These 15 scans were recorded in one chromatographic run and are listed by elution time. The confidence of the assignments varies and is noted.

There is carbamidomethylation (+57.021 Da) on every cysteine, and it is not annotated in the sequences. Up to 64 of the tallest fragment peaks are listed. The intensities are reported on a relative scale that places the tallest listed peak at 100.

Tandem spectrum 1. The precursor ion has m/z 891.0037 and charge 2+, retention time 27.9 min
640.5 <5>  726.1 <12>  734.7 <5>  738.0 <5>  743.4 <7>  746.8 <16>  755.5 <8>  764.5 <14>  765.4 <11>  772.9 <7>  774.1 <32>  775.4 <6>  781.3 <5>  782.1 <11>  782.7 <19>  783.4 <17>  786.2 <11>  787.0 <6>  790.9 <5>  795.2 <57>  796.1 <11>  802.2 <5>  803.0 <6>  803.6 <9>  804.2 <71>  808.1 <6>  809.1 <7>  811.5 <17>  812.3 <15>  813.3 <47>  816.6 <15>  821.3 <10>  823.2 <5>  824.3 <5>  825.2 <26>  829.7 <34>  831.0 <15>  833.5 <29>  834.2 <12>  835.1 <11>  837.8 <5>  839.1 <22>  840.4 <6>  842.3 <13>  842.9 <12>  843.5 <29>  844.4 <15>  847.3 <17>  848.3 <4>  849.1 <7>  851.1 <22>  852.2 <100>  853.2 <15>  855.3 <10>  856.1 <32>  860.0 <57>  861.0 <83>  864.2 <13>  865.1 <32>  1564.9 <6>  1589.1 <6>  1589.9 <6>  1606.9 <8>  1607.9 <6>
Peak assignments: y14^2 = 833.5, b13^2 = 726.1, b14 = 1606.9, b14^2 = 804.2, b14-H2O = 1589.1, b14 13C = 1607.9
Putative IDs:
1. DLRVRGQHTKTTGRR - 0.60
2. anything else - 0.40

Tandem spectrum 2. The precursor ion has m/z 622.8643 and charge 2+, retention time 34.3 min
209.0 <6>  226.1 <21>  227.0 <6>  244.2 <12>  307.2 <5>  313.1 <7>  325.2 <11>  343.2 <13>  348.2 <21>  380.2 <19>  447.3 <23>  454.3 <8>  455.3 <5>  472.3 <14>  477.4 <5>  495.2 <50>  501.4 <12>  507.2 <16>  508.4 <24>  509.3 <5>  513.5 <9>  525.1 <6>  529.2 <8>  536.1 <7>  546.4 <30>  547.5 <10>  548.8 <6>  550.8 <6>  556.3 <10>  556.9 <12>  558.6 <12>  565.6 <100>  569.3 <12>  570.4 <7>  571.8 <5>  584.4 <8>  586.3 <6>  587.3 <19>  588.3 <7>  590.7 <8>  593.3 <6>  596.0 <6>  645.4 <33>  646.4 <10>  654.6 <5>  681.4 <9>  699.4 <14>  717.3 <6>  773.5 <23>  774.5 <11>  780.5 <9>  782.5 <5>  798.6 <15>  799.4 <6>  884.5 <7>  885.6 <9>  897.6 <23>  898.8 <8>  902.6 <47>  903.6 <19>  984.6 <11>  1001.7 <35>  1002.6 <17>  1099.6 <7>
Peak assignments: y3 = 348.2, y4 = 447.3, y5 = 546.4, y6 = 645.4, y7 = 773.5, y8 = 902.6, y9 = 1001.7, y9^2 = 501.4, y10^2 = 565.6, b2 = 244.2, b3 = 343.2, b4 = 472.3, b6 = 699.4, b7 = 798.6, b8 = 897.6, b9 = 984.6, y8-H2O = 884.5, y8-NH3 = 885.6, b2-H2O = 226.1, b3-H2O = 325.2, b4-H2O = 454.3, b6-H2O = 681.4, b7-H2O = 780.5, y5 13C = 547.5, y6 13C = 646.4, y7 13C = 774.5, b7 13C = 799.4, y8 13C = 903.6, y9 13C = 1002.6
Putative IDs:
1. DKVEKVVVSNK - 0.99
Chemical formula: C54H97N15O18
Precursor error: +0.4 ppm
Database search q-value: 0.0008
Protein: Heat shock protein 90 homolog (swo1, P41887)
Cleavage: one end was not made by the enzyme

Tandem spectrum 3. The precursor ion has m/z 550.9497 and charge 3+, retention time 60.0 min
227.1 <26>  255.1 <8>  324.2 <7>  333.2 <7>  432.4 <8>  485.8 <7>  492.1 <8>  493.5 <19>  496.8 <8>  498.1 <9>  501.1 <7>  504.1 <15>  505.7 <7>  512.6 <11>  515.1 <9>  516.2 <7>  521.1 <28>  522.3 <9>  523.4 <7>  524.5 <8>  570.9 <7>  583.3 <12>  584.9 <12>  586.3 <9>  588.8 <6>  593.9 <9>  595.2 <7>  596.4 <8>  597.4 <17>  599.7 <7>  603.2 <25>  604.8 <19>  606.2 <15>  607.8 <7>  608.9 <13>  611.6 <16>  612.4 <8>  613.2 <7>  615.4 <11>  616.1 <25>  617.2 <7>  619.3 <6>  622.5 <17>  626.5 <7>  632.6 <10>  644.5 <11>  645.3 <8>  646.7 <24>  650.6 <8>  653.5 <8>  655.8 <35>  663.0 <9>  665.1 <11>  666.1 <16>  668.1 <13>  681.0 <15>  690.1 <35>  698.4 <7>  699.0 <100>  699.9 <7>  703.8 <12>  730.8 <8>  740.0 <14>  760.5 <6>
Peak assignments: y9^2 = 515.1, y10^2 = 583.3, y12^2 = 655.8, y13^2 = 699.0, b2 = 255.1, y13-H2O^2 = 690.1, a2 = 227.1
Putative IDs:
1. (+26.02)-DLSSGHLLHHTLGTH - 0.75
2. anything else - 0.25

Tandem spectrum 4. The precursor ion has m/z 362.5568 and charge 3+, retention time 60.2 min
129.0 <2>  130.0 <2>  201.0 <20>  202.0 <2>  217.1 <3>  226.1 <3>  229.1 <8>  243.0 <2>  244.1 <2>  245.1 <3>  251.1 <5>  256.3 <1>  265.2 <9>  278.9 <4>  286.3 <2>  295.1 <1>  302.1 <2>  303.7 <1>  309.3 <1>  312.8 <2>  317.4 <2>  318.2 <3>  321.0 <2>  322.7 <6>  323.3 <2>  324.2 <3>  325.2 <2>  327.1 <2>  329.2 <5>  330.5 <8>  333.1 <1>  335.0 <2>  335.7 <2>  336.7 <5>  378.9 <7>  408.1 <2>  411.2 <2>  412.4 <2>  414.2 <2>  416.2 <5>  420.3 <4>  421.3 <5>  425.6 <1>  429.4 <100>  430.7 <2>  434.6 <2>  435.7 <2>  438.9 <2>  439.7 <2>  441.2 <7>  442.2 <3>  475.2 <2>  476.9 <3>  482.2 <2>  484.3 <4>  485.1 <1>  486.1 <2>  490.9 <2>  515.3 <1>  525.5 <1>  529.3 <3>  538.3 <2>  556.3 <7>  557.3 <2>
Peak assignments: y2 = 217.1, y4 = 416.2, y5 = 529.3, y5^2 = 265.2, y6^2 = 329.2, y7^2 = 378.9, y8^2 = 429.4, b2 = 229.1, a2 = 201.0
Putative IDs:
1. DLTVKLAKPT - 0.99
Chemical formula: C49H88N12O15
Precursor error: -0.6 ppm
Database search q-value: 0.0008
Cleavage: one end was not made by the enzyme

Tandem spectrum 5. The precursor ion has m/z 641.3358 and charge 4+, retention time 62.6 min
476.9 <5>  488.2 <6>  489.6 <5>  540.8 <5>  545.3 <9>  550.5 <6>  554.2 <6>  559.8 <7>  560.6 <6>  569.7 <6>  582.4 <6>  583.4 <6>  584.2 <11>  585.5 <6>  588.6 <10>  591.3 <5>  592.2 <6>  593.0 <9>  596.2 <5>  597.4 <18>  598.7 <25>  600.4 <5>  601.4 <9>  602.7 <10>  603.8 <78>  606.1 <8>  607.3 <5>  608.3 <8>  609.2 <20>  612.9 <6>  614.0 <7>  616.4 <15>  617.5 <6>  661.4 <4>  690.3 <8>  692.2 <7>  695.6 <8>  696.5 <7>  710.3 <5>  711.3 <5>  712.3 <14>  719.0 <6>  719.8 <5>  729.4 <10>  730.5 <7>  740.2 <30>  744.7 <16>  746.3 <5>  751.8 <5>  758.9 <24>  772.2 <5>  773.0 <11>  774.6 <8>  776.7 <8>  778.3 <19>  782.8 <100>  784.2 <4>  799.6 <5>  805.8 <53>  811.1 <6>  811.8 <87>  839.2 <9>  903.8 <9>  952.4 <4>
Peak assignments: no ion series assigned
Putative IDs: unidentified

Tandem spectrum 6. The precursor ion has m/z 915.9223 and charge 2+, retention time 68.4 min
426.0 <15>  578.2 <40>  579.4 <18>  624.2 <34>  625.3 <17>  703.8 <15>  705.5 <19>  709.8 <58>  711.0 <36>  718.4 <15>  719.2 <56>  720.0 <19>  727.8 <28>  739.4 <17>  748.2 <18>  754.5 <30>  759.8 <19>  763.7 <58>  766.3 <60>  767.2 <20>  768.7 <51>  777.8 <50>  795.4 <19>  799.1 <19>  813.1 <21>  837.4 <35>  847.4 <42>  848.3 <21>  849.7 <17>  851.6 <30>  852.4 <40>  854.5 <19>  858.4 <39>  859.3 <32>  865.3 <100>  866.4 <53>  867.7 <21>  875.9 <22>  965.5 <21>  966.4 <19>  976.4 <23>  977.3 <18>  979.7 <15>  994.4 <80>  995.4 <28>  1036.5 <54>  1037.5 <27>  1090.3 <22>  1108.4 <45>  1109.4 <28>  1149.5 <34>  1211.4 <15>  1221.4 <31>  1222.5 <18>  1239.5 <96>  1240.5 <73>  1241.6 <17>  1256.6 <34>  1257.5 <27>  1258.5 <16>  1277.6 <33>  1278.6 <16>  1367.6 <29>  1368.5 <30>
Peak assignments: y8 = 837.4, y9 = 966.4, y15^2 = 851.6, b4 = 578.2, b6 = 766.3, b7 = 865.3, b8 = 994.4, b9 = 1108.4, b10 = 1239.5, b11 = 1367.6, b12^2 = 727.8, b6-H2O = 748.2, b8-H2O = 976.4, b9-H2O = 1090.3, b10-H2O = 1221.4, a10 = 1211.4, b4 13C = 579.4, b6 13C = 767.2, b7 13C = 866.4, b8-H2O 13C = 977.3, b8 13C = 995.4, b9 13C = 1109.4, b10-H2O 13C = 1222.5, b10 13C = 1240.5, b11 13C = 1368.5
Putative IDs:
1. ERYEGMVENMKSVAST - 0.99
Chemical formula: C75H123N21O28S2
Precursor error: +0.7 ppm
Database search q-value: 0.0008
Protein: Checkpoint signal transducer rad24 (rad24, P42656)
Cleavage: one end was not made by the enzyme

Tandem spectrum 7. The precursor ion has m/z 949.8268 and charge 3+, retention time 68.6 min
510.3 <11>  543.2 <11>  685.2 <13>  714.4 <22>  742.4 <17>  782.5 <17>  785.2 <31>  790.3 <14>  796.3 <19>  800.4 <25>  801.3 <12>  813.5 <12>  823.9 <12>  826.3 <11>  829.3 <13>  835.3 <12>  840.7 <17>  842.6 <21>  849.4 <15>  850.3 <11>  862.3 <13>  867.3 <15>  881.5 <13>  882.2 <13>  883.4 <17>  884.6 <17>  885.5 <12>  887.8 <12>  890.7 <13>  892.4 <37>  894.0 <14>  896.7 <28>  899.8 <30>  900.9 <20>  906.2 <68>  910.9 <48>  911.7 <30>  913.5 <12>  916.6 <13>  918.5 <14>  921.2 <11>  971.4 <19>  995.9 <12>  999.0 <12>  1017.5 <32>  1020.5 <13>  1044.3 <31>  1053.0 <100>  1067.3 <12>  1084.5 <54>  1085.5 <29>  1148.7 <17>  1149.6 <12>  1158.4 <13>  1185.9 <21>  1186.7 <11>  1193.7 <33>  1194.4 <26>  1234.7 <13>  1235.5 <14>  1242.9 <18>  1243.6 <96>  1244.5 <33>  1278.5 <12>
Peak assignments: y7 = 742.4, y8 = 813.5, y11 = 1148.7, y17^2 = 881.5, y25^3 = 910.9, b6 = 714.4, b8 = 971.4, b9 = 1084.5, b14^2 = 785.2, b15^2 = 849.4, b22^2 = 1193.7, b23^2 = 1243.6, b9 13C = 1085.5, y11 13C = 1149.6
Putative IDs:
1. DREPSEKELPSTAKETSFAPNAVKTL isolated at M+2 - 0.99
Chemical formula: C123H201N33O44
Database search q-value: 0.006
Protein: Probable sulfite reductase [NADPH] flavoprotein component (SPCC584.01c, Q09878)

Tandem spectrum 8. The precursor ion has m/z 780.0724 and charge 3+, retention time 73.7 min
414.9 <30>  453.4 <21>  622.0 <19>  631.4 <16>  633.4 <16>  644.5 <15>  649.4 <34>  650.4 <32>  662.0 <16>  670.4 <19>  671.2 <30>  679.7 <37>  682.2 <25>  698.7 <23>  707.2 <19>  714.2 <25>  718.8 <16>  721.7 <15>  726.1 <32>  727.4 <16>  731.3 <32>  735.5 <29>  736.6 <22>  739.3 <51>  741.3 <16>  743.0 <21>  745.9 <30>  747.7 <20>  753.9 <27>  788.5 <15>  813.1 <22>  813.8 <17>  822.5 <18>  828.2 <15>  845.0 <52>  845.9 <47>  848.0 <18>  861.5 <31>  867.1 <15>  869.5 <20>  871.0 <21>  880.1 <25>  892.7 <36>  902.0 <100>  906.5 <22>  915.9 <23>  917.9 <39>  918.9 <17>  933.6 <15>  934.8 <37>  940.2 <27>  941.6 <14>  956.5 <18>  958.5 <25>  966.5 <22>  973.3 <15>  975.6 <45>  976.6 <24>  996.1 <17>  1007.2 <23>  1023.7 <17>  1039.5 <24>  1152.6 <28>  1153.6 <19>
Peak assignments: y6 = 735.5, y7 = 822.5, y10 = 1152.6, y11^2 = 633.4, y13^2 = 739.3, y14^2 = 788.5, y15^2 = 845.0, b5 = 649.4, b7 = 861.5, b8 = 975.6, b8-NH3 = 958.5, y16^2 or b16-H2O^2 = 902.0, b8 13C = 976.6, y10 13C = 1153.6
Putative IDs:
1. DEYKIIVNPINSESAM(+15.99)KKIE isolated at M+1 - 0.98
Chemical formula: C102H169N25O35S
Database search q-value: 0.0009

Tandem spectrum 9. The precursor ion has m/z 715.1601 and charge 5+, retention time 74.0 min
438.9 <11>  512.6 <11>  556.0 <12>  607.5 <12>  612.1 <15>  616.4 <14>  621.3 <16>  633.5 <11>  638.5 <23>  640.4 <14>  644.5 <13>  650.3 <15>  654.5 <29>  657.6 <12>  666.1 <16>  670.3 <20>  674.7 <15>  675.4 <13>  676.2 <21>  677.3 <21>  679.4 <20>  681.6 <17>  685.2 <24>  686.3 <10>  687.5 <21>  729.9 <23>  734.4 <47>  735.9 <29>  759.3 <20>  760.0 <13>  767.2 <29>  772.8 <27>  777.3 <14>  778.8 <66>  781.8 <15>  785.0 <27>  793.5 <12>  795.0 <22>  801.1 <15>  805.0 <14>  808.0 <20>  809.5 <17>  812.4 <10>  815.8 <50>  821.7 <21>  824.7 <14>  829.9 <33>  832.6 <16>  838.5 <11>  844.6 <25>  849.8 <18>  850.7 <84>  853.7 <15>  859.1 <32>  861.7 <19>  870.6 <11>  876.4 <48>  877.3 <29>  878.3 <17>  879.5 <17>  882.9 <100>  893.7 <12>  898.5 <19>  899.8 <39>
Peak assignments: y5 = 616.4, y20^3 = 778.8, b7 = 777.3, b8 = 876.4, b8 13C = 877.3
Putative IDs:
1. DSSRPYAVFSQEENGEHVNLKAFPDHTLRVK isolated at M+1 - 0.40
2. DSSRPYAVFSQEEN(+0.98)GEHVNLKAFPDHTLRVK - 0.05
3. anything else - 0.55
The 1 Da shift has two readings: isotope or deamidation.

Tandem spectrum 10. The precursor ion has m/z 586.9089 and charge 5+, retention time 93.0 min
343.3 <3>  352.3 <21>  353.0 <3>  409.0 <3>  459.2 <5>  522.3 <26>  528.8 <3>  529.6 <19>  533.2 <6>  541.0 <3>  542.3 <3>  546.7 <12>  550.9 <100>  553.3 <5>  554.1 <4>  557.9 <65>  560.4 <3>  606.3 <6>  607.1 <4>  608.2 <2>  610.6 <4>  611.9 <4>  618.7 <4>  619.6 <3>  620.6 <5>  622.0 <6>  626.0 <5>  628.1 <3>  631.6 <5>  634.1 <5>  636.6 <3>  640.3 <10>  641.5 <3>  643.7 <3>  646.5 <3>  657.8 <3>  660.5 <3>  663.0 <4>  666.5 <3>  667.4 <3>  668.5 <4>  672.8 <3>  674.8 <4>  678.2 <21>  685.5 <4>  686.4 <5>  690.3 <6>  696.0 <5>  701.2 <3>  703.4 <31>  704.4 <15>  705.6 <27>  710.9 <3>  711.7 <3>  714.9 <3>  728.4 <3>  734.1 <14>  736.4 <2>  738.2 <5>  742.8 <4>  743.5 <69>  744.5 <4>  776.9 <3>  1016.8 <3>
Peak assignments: y4 = 459.2, y5 = 606.3, y6 = 703.4, y6^2 = 352.3, b9^2 = 529.6, b16^3 = 640.3, b18^3 = 705.6, b19^3 = 743.5, y6 13C = 704.4
Putative IDs:
1. DGWEKRGIDVGRLCKFPVLPFTTTH isolated at M+1 - 0.90
Chemical formula: C133H205N37O36S
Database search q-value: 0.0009
Protein: 5-aminolevulinate synthase, mitochondrial (hem1, O14092)

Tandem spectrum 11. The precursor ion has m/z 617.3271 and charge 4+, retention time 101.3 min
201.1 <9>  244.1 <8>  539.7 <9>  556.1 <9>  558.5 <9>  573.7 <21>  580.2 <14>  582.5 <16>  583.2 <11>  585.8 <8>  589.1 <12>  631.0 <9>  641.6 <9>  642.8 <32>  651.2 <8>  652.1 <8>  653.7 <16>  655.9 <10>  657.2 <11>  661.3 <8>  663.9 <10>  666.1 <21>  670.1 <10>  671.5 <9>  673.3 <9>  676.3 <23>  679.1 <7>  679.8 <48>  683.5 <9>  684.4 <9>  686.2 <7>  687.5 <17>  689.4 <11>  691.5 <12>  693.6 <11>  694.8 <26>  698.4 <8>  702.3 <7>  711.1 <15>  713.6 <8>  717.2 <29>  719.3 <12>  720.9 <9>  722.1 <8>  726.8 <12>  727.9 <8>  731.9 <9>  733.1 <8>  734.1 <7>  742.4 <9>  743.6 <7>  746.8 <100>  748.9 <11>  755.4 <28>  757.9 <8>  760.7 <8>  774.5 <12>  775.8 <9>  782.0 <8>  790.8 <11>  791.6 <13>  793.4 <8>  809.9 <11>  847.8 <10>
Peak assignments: y7 = 687.5, y8 = 774.5, y20^3 = 746.8, b10^2 = 558.5, y14-H2O^2 = 782.0, y17-H2O^3 = 642.8, b12-H2O^2 = 679.1, a2 = 201.1
Putative IDs:
1. DIGVHHLIETMKWMSAGRTVLA isolated at M+1 - 0.98
Chemical formula: C109H177N31O30S2
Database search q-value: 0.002
Protein: Glutathione hydrolase proenzyme 1 (ggt1, Q9US04)

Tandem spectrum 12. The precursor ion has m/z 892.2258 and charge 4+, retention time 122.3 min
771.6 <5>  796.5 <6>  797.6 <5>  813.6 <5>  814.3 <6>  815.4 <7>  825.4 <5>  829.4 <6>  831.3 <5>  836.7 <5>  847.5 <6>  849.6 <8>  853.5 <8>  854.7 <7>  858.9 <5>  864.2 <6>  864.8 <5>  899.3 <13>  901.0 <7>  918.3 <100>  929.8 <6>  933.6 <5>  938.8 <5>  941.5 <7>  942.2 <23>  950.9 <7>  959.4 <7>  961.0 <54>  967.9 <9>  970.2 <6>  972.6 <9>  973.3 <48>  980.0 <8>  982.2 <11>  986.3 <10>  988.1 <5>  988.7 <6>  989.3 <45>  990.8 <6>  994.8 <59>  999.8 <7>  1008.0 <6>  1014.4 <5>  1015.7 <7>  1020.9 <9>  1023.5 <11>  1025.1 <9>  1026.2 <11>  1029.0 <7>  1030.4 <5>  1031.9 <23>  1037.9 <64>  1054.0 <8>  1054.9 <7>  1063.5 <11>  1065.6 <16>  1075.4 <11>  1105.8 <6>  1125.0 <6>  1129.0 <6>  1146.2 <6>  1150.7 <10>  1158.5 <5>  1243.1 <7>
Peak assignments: y20^2 = 986.3, y31^3 = 961.0, b8 = 814.3, b21^2 = 967.9, b11-H2O = 1063.5
Putative IDs:
1. DLNIETGAGPLGQGIASAVGLAIGKAHSAAVYNKPGF isolated at M+1 - 0.45
2. DLNIETGAGPLGQGIASAVGLAIGKAHSAAVYN(+0.98)KPGF - 0.35
3. anything else - 0.20
The 1 Da shift has two readings: isotope or deamidation.

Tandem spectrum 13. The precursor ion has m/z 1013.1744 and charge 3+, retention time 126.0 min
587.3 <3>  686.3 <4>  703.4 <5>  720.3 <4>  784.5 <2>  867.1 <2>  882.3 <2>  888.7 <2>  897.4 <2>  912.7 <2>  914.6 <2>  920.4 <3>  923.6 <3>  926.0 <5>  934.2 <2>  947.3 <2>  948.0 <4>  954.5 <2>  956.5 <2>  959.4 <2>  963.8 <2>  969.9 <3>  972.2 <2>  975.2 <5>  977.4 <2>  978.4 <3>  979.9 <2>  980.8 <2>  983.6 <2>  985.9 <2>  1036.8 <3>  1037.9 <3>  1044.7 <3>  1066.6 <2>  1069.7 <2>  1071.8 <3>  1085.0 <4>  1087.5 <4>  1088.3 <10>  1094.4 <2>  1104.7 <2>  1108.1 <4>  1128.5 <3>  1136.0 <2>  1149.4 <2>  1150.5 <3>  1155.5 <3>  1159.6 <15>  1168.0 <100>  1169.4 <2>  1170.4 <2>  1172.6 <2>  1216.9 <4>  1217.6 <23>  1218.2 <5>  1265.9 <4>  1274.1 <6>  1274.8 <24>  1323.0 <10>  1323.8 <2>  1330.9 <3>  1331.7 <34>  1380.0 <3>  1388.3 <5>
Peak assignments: y6 = 720.3, y15^2 = 867.1, y16^2 = 923.6, y19^2 = 1088.3, y20^2 = 1168.0, y21^2 = 1217.6, y22^2 = 1274.8, y23^2 = 1331.7, y24^2 = 1388.3, b6 = 703.4, b20^2 = 1159.6, b22^2 = 1323.0, b5-NH3 = 587.3
Putative IDs:
1. DFLNNVCTN(+0.98)IIDLTSKKQLVYYGGNF - 0.70
2. DFLNNVCTNIIDLTSKKQ(+0.98)LVYYGGNF - 0.15
3. anything else - 0.15
Positional isomers that this scan does not fully resolve.
Protein: Uncharacterized ABC transporter ATP-binding protein C16H5.08c (SPBC16H5.08c, O42943)

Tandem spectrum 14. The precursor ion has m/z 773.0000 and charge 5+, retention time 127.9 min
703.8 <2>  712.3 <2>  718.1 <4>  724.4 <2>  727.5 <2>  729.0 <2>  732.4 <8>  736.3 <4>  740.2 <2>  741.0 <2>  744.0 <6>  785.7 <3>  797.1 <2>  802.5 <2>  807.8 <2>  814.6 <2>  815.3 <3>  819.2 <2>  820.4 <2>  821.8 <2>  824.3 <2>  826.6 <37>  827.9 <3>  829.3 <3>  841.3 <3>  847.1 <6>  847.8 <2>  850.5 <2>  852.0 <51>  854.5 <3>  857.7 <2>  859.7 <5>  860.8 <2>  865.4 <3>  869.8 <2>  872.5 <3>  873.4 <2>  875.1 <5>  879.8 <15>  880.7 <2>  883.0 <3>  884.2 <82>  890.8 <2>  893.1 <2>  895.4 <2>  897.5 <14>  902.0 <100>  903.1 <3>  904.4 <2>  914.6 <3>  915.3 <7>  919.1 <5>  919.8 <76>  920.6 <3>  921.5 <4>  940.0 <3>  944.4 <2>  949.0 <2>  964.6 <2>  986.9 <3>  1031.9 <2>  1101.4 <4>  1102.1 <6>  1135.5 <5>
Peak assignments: no ion series assigned
Putative IDs:
1. DAAAETPLYVITTRESKATVAGWSYLSKFLFTGHE isolated at M+1 - 0.70
2. anything else - 0.30

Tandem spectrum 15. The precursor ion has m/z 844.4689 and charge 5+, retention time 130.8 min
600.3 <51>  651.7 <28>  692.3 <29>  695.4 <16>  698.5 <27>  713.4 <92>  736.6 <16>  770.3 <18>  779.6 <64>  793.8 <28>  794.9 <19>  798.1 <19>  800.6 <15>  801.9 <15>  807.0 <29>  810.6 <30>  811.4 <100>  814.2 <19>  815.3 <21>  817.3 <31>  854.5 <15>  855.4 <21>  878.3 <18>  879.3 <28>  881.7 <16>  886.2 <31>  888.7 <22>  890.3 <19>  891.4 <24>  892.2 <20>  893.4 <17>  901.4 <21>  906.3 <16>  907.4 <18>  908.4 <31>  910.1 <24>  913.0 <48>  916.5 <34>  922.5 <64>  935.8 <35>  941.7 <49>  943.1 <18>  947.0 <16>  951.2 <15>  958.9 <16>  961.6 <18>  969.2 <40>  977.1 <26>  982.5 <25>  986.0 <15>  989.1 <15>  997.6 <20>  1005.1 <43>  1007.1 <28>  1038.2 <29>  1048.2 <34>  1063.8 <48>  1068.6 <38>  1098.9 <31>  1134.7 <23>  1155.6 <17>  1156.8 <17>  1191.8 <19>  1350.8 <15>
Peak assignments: y20^2 = 1098.9, b8 = 908.4, b17^2 = 907.4, y9-H2O = 982.5, b8-NH3 = 891.4
Putative IDs:
1. DSSKFDLDAQVALKPVVHAALEILALEELTGRKEPTVIT isolated at M+1 - 0.75
2. anything else - 0.25

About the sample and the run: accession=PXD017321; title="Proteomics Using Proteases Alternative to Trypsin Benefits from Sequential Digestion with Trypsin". Sample source (organism): Schizosaccharomyces pombe OY26. Sample details: strain: oy26; material: whole cell lysate; extract: in-gel digest with AspN. Proteolysis was carried out with Asp-N. For these measurements the instrument was LTQ Orbitrap Elite and fragmentation was done by CID. Fragment masses are of low resolution, good to about 0.5 m/z.